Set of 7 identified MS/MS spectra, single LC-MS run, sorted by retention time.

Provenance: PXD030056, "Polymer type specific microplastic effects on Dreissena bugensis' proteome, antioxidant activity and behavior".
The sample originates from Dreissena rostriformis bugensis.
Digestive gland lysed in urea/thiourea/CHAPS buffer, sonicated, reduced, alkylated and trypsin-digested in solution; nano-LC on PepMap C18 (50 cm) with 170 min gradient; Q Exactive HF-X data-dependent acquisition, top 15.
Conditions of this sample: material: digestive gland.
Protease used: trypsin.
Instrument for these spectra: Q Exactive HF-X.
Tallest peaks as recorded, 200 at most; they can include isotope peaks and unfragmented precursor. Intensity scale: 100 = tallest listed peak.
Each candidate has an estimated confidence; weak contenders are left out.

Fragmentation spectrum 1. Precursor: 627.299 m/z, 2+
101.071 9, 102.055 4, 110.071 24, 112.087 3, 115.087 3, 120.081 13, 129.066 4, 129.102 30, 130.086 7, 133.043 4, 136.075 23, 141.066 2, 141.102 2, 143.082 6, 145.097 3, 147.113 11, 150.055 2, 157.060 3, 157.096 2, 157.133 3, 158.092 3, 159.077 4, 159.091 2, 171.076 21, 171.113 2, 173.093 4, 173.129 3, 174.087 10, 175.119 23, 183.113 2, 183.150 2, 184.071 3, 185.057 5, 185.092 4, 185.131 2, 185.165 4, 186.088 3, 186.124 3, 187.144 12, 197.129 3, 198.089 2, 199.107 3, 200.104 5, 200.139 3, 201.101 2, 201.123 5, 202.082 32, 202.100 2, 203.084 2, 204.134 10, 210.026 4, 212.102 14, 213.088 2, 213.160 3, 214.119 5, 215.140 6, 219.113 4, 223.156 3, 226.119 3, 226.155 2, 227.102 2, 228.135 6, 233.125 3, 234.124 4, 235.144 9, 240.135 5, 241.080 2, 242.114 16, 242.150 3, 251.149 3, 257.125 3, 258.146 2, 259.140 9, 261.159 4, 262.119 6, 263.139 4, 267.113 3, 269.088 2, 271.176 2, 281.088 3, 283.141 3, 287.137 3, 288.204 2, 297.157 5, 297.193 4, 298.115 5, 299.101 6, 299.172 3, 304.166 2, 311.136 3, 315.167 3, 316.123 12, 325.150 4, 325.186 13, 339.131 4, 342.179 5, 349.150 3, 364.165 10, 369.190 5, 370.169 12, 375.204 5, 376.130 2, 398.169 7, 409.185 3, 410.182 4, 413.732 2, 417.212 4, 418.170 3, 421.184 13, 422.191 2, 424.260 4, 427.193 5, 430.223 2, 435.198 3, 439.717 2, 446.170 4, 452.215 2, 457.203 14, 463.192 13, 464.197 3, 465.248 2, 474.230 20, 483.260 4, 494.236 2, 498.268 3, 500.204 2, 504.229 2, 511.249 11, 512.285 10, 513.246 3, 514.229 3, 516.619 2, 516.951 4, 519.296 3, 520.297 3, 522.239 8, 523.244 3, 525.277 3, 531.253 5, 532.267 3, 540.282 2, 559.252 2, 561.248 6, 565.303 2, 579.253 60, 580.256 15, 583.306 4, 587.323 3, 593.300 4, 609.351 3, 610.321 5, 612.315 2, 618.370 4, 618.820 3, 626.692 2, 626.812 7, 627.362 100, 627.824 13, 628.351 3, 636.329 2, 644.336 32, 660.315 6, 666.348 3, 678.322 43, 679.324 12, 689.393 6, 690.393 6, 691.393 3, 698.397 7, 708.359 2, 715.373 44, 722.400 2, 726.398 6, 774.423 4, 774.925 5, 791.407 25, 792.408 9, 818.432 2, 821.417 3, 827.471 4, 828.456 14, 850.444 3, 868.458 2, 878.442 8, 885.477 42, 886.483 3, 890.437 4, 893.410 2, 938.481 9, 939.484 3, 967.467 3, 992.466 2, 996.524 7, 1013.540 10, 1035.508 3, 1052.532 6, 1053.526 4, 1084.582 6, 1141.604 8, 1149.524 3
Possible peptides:
  NSNFLVGTGC(cam)GK	confident, 99%
Molecular formula: C52H84N16O18S | Share of listed intensity explained: 32%
Interpreted peaks: 120.081: immonium F | 129.102: y1-H2O | 130.086: y1-NH3 | 133.043: immonium C(cam) | 147.113: y1 | 174.087: a2 | 184.071: b2-H2O | 185.057: b2-NH3 | 186.124: y2-H2O | 202.082: b2 | 203.084: b2 iso1 | 204.134: y2 | 240.135: VGT-H2O internal | 258.146: VGT internal | 298.115: b3-H2O | 299.101: b3-NH3 | 315.167: VGTG internal | 316.123: b3 | 349.150: SNF internal | 364.165: y3 | 375.204: NFL internal | 376.130: GTGC(cam) internal | 421.184: y4 | 422.191: y4 iso1 | 435.198: a4 | 446.170: b4-NH3 | 463.192: b4 | 464.197: b4 iso1 | 504.229: y5-H2O | 522.239: y5 | 523.244: y5 iso1 | 559.252: b5-NH3 | 561.248: y6-H2O | 579.253: y6 | 580.256: y6 iso1 | 660.315: y7-H2O | 678.322: y7 | 679.324: y7 iso1 | 791.407: y8 | 792.408: y8 iso1 | 890.437: b9 | 938.481: y9 | 939.484: y9 iso1 | 1035.508: y10-NH3 | 1052.532: y10 | 1053.526: y10 iso1

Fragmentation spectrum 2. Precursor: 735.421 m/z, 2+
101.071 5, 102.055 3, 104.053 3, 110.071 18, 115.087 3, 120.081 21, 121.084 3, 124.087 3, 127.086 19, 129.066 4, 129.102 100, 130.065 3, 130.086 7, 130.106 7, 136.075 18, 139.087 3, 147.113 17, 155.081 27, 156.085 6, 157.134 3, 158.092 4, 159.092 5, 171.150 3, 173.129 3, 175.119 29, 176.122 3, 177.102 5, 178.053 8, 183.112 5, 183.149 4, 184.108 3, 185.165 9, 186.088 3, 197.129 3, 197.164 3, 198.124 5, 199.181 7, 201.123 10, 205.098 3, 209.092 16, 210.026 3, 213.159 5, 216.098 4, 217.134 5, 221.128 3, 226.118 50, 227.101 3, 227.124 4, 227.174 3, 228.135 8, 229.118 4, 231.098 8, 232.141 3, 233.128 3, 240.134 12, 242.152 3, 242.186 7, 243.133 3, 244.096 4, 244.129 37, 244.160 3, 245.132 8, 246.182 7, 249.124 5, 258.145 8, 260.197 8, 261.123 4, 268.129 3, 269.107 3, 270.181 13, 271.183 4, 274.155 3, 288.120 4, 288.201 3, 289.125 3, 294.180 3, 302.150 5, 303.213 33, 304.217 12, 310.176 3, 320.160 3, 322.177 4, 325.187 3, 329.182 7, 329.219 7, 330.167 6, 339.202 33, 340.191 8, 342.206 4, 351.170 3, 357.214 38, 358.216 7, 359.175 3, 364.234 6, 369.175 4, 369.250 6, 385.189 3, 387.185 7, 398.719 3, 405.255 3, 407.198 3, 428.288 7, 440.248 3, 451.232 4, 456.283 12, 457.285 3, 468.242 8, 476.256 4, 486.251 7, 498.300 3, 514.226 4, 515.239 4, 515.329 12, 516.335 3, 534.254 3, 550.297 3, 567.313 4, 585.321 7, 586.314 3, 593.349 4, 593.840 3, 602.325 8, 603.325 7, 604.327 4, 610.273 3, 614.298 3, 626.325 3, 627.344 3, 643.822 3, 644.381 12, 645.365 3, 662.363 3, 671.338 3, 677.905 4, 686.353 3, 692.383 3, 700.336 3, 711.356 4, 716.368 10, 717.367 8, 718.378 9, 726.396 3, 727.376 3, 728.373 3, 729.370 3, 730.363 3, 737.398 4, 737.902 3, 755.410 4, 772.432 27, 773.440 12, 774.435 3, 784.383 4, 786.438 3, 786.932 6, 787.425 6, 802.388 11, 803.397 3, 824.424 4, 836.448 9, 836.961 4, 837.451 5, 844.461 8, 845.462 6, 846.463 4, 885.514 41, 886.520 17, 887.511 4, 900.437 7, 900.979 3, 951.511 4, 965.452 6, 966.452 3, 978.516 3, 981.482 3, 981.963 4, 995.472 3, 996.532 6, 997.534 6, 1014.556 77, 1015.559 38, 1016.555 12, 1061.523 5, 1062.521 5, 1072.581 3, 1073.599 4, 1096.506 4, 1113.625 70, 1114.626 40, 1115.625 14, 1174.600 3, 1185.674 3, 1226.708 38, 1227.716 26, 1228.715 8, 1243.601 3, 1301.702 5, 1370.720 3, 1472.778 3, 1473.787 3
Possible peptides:
  DKLVELQENLIR	confident, 99%
Molecular formula: C64H112N18O21 | Share of listed intensity explained: 46%
Interpreted peaks: 101.071: immonium Q | 102.055: immonium E | 158.092: y1-NH3 | 175.119: y1 | 176.122: y1 iso1 | 185.165: LV-CO internal | 199.181: LI-CO internal | 201.123: VE-CO internal | 213.159: LV internal | 226.118: b2-H2O | 227.101: b2-NH3 | 227.124: b2-H2O iso1 | 227.174: LI internal | 228.135: NL internal | 229.118: VE internal | 242.186: KL internal | 243.133: EL internal | 244.129: b2 | 245.132: b2 iso1 | 288.201: y2 | 329.219: a3 | 339.202: b3-H2O | 357.214: b3 | 358.216: b3 iso1 | 428.288: a4 | 456.283: b4 | 457.285: b4 iso1 | 498.300: y4-NH3 | 515.329: y4 | 516.335: y4 iso1 | 567.313: b5-H2O | 585.321: b5 | 627.344: y5-NH3 | 677.905: y11++ | 755.410: y6-NH3 | 772.432: y6 | 773.440: y6 iso1 | 885.514: y7 | 886.520: y7 iso1 | 1014.556: y8 | 1015.559: y8 iso1 | 1016.555: y8 iso2 | 1113.625: y9 | 1114.626: y9 iso1 | 1115.625: y9 iso2 | 1226.708: y10 | 1227.716: y10 iso1 | 1228.715: y10 iso2

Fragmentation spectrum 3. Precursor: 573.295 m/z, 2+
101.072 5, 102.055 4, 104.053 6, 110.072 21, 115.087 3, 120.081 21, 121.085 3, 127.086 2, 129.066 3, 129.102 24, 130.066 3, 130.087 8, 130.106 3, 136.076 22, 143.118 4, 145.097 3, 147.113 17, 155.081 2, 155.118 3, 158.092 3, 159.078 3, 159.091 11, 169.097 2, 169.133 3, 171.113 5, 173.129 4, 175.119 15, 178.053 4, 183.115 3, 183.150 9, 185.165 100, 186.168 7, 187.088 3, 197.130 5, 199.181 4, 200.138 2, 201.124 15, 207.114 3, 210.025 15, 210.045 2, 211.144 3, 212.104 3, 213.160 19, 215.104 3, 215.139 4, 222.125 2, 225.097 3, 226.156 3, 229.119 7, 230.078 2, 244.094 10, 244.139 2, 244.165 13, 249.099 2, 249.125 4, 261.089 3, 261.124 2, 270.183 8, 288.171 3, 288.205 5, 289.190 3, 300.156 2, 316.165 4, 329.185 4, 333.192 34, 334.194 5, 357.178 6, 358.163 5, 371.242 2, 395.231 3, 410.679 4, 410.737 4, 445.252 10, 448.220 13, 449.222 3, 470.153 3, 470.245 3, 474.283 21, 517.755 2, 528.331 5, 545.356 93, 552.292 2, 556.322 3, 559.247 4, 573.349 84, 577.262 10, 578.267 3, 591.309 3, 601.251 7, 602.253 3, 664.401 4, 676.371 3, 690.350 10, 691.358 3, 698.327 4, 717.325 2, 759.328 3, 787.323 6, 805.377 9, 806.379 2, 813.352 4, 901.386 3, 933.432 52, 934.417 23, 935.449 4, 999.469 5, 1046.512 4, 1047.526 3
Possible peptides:
  VIGADIEDWK	confident, 99%
Molecular formula: C52H80N12O17 | Share of listed intensity explained: 40%
Interpreted peaks: 102.055: immonium E | 129.102: y1-H2O | 130.087: y1-NH3 | 130.106: y1-H2O iso1 | 147.113: y1 | 159.091: immonium W | 185.165: a2 | 186.168: a2 iso1 | 213.160: b2 | 244.094: GAD internal | 270.183: b3 | 300.156: ADI internal | 316.165: y2-NH3 | 333.192: y2 | 334.194: y2 iso1 | 357.178: IGAD internal | 358.163: DIE internal | 448.220: y3 | 449.222: y3 iso1 | 559.247: y4-H2O | 577.262: y4 | 578.267: y4 iso1 | 690.350: y5 | 691.358: y5 iso1 | 805.377: y6 | 806.379: y6 iso1 | 933.432: y8 | 999.469: b9 | 1046.512: y9

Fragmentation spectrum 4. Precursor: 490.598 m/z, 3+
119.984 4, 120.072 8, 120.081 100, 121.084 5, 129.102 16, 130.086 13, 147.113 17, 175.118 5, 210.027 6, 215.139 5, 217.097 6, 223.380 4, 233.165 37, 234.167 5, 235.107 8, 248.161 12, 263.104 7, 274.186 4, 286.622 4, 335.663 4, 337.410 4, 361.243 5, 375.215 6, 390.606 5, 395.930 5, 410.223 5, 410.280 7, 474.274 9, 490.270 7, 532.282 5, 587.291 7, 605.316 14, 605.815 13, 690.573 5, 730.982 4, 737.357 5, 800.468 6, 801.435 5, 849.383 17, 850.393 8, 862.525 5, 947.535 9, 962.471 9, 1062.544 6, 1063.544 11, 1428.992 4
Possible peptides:
  FIFDFARPDLTK	confident, 99%
Molecular formula: C71H104N16O18 | Share of listed intensity explained: 64%
Interpreted peaks: 120.081: immonium F | 121.084: immonium F iso1 | 129.102: y1-H2O | 130.086: y1-NH3 | 147.113: y1 | 215.139: LT internal | 233.165: a2 | 234.167: a2 iso1 | 235.107: FD-CO internal | 248.161: y2 | 263.104: FD internal | 361.243: y3 | 375.215: FAR internal | 474.274: y8++ | 605.316: y10++ | 605.815: y10++ iso1 | 800.468: y7 | 947.535: y8 | 1062.544: y9

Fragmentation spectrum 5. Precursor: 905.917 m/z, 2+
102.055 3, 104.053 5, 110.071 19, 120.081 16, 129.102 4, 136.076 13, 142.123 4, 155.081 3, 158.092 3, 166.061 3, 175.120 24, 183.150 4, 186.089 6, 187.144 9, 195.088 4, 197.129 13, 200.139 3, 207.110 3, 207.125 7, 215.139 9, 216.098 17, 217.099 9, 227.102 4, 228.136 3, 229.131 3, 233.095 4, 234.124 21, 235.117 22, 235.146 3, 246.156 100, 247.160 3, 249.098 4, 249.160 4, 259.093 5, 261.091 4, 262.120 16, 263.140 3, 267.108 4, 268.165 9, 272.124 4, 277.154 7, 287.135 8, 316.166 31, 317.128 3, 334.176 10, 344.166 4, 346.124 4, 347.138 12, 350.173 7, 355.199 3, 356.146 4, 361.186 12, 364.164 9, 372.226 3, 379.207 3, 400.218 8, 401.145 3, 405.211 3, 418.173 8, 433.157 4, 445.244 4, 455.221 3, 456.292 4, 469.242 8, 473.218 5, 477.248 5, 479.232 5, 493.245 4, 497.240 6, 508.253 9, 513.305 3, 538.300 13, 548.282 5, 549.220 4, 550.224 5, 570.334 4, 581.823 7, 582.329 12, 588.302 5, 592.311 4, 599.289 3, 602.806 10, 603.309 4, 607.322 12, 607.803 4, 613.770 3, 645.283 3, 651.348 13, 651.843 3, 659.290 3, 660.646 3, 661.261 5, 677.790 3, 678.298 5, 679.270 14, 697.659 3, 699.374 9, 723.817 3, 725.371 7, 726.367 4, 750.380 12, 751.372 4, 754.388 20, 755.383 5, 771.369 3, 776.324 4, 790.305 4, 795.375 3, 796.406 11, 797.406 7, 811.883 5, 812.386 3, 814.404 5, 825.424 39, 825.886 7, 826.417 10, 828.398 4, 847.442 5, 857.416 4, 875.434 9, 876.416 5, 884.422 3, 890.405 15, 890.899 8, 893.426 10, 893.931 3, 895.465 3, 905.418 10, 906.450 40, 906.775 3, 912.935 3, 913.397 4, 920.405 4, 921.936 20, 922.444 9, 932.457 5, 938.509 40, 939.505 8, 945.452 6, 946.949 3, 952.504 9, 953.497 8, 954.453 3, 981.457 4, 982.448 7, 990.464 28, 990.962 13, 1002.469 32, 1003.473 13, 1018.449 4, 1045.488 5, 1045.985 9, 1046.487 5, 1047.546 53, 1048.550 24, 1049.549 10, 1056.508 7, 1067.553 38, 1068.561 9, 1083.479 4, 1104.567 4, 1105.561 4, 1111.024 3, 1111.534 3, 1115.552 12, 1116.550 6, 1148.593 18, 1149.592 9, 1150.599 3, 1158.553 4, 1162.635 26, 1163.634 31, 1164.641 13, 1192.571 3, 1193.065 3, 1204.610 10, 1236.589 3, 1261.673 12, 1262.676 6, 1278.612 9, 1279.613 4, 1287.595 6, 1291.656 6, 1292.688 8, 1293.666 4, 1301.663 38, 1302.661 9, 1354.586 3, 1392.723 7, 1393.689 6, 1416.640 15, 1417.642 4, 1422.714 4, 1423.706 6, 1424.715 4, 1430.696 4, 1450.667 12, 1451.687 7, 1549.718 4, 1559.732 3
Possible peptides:
  NFVGDYIGMDENPALR	fairly confident, 90%
Molecular formula: C79H119N21O26S | Share of listed intensity explained: 16%
Interpreted peaks: 102.055: immonium E | 104.053: immonium M | 120.081: immonium F | 136.076: immonium Y | 158.092: y1-NH3 | 175.120: y1 | 234.124: a2 | 262.120: b2 | 344.166: b3-NH3 | 361.186: b3 | 456.292: y4 | 473.218: y8++ | 570.334: y5 | 678.298: b6-H2O | 679.270: b6-NH3 | 699.374: y6 | 796.406: y7-H2O | 797.406: y7-H2O iso1 | 814.404: y7 | 945.452: y8 | 1002.469: y9 | 1003.473: y9 iso1 | 1115.552: y10 | 1116.550: y10 iso1 | 1278.612: y11 | 1279.613: y11 iso1 | 1450.667: y13 | 1549.718: y14
Probably mixed in: TNMAMLTPSIPDYTVR, 2+, precursor 905.44. Ions: 216.098: b2 | 347.138: b3 | 418.173: b4 | 538.300: y4 | 549.220: b5 | 750.380: y6 | 1047.546: y9 | 1148.593: y10 | 1261.673: y11 | 1392.723: y12

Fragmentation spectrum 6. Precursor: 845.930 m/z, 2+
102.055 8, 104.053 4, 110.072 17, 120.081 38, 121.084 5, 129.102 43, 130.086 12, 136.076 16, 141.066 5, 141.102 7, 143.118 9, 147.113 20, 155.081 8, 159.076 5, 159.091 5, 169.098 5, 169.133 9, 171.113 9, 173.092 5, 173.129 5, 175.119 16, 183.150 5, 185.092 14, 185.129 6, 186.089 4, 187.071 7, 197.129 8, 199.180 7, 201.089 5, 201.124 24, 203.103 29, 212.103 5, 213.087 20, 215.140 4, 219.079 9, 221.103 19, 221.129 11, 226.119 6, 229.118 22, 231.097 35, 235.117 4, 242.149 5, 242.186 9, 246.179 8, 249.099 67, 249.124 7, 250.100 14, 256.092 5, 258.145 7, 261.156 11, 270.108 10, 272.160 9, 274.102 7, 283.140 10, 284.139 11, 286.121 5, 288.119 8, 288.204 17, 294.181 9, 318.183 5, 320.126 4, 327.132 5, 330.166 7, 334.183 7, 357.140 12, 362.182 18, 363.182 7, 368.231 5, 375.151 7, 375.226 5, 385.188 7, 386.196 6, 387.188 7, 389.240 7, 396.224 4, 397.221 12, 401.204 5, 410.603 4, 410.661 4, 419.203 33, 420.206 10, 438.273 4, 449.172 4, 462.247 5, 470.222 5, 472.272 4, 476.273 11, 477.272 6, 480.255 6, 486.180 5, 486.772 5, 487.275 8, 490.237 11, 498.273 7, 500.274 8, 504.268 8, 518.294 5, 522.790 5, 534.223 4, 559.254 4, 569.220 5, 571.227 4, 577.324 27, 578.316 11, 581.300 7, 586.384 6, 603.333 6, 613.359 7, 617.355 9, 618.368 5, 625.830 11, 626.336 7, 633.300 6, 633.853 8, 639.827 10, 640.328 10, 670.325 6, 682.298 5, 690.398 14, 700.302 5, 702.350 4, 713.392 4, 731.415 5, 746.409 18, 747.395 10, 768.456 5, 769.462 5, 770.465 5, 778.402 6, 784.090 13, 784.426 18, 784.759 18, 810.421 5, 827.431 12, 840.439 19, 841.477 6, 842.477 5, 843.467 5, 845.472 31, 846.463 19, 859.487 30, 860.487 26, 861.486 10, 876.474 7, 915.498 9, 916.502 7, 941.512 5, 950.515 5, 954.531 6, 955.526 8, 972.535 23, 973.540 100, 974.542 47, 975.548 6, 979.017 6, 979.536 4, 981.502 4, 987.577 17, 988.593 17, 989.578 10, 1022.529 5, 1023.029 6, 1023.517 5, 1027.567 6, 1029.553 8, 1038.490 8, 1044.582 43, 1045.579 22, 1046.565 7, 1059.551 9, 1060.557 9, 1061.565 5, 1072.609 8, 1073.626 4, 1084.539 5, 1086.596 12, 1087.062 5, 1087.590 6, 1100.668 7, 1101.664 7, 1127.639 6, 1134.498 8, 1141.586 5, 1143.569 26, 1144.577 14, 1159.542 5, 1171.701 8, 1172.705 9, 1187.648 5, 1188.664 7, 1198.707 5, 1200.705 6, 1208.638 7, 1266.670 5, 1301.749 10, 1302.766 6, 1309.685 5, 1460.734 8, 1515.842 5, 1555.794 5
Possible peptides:
  TESGETLPWITTLDK	fairly confident, 95%
Molecular formula: C75H119N17O27 | Share of listed intensity explained: 24%
Interpreted peaks: 102.055: immonium E | 129.102: y1-H2O | 130.086: y1-NH3 | 147.113: y1 | 159.091: immonium W | 203.103: a2 | 213.087: b2-H2O | 231.097: b2 | 256.092: ESG-H2O internal | 270.108: GET-H2O internal | 274.102: ESG internal | 288.119: GET internal | 357.140: b4-H2O | 375.151: b4 | 375.226: y3 | 397.221: LPW internal | 401.204: GETL internal | 476.273: y4 | 477.272: y4 iso1 | 486.180: b5-H2O | 487.275: y8++ | 498.273: TLPW internal | 577.324: y5 | 690.398: y6 | 700.302: b7-H2O | 876.474: y7 | 955.526: y8-H2O | 973.540: y8 | 974.542: y8 iso1 | 975.548: y8 iso2 | 1187.648: y10
Probably mixed in: VETGILKPGMVVTFSPANITTEVK, 3+, precursor 844.46. Ions: 229.118: b2 | 246.179: y2 | 330.166: b3 | 387.188: b4 | 500.274: b5 | 613.359: b6 | 972.535: y9

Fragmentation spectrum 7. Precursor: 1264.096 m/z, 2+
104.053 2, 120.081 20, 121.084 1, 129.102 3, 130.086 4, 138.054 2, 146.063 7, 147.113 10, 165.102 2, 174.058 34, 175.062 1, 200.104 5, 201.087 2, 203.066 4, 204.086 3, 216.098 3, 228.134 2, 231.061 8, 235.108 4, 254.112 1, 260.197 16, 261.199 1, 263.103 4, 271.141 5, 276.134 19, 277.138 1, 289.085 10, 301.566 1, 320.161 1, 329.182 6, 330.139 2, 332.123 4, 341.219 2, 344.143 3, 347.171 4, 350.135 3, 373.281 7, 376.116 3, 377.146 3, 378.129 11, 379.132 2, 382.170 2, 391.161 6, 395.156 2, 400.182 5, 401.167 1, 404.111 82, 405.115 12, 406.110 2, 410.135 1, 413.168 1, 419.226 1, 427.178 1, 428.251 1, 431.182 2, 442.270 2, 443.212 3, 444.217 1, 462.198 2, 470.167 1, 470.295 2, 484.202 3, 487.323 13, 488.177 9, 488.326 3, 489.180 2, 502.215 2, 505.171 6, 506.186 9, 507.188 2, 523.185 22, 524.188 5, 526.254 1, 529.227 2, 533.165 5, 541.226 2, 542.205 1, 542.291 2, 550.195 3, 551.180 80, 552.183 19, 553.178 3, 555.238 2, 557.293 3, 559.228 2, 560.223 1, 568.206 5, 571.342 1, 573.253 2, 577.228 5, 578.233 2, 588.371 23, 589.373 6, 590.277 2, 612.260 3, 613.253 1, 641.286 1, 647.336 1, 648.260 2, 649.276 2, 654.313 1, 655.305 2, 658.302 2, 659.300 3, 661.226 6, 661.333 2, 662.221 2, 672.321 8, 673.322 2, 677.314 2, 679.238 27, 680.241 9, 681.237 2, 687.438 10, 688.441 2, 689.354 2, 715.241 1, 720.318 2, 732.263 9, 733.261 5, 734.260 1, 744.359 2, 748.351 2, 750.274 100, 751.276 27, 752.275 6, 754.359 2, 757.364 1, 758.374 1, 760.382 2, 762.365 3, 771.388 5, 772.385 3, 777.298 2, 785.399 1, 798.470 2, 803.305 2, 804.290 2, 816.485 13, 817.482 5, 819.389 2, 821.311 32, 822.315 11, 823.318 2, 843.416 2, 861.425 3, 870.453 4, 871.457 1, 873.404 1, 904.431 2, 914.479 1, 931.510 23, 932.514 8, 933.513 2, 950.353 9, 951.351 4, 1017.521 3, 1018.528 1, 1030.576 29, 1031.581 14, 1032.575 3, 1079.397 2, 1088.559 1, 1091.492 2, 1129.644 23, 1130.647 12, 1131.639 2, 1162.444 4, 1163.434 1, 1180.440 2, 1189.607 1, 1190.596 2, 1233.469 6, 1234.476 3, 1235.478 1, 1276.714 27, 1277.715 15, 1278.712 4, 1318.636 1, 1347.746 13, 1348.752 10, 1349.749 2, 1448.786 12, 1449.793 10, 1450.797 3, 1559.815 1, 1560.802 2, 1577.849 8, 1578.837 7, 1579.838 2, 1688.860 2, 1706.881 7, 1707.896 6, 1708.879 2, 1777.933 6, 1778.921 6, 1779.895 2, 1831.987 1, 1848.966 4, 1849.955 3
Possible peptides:
  (ac)-MDDFQAAEETAFVVDEVTNIIK	confident, 99%
Molecular formula: C111H171N25O40S | Share of listed intensity explained: 83%
Interpreted peaks: 104.053: immonium M | 120.081: immonium F | 121.084: immonium F iso1 | 129.102: y1-H2O | 130.086: y1-NH3 | 146.063: a1 | 147.113: y1 | 174.058: b1 | 175.062: b1 iso1 | 200.104: QA internal | 201.087: AE internal | 203.066: DD-CO internal | 216.098: TN internal | 228.134: NI internal | 231.061: DD internal | 235.108: DF-CO internal | 260.197: y2 | 261.199: y2 iso1 | 263.103: DF internal | 271.141: QAA internal | 276.134: FQ internal | 277.138: FQ internal iso1 | 289.085: b2 | 320.161: TAF internal | 329.182: TNI internal | 341.219: NII internal | 344.143: VDE internal | 347.171: FQA internal | 373.281: y3 | 376.116: a3 | 378.129: DDF internal | 379.132: DDF internal iso1 | 391.161: DFQ internal | 400.182: QAAE internal | 401.167: AAEE internal | 404.111: b3 | 405.115: b3 iso1 | 419.226: TAFV internal | 428.251: VTNI internal | 443.212: VVDE internal | 444.217: VVDE internal iso1 | 462.198: DFQA internal | 470.295: y4-NH3 | 487.323: y4 | 488.326: y4 iso1 | 506.186: DDFQ internal | 507.188: DDFQ internal iso1 | 523.185: a4 | 524.188: a4 iso1 | 533.165: b4-H2O | 551.180: b4 | 552.183: b4 iso1 | 571.342: y5-NH3 | 588.371: y5 | 589.373: y5 iso1 | 661.226: b5-H2O | 679.238: b5 | 680.241: b5 iso1 | 687.438: y6 | 688.441: y6 iso1 | 732.263: b6-H2O | 733.261: b6-H2O iso1 | 734.260: b6-H2O iso2 | 750.274: b6 | 751.276: b6 iso1 | 752.275: b6 iso2 | 798.470: y7-H2O | 803.305: b7-H2O | 804.290: b7-NH3 | 816.485: y7 | 817.482: y7 iso1 | 821.311: b7 | 822.315: b7 iso1 | 823.318: b7 iso2 | 914.479: y8-NH3 | 931.510: y8 | 932.514: y8 iso1 | 933.513: y8 iso2 | 950.353: b8 | 951.351: b8 iso1 | 1030.576: y9 | 1031.581: y9 iso1 | 1079.397: b9 | 1129.644: y10 | 1130.647: y10 iso1 | 1162.444: b10-H2O | 1180.440: b10 | 1233.469: b11-H2O | 1234.476: b11-H2O iso1 | 1235.478: b11-H2O iso2 | 1276.714: y11 | 1277.715: y11 iso1 | 1278.712: y11 iso2 | 1347.746: y12 | 1348.752: y12 iso1 | 1349.749: y12 iso2 | 1448.786: y13 | 1449.793: y13 iso1 | 1450.797: y13 iso2 | 1559.815: y14-H2O | 1560.802: y14-NH3 | 1577.849: y14 | 1688.860: y15-H2O | 1706.881: y15 | 1707.896: y15 iso1 | 1777.933: y16 | 1848.966: y17 | 1849.955: y17 iso1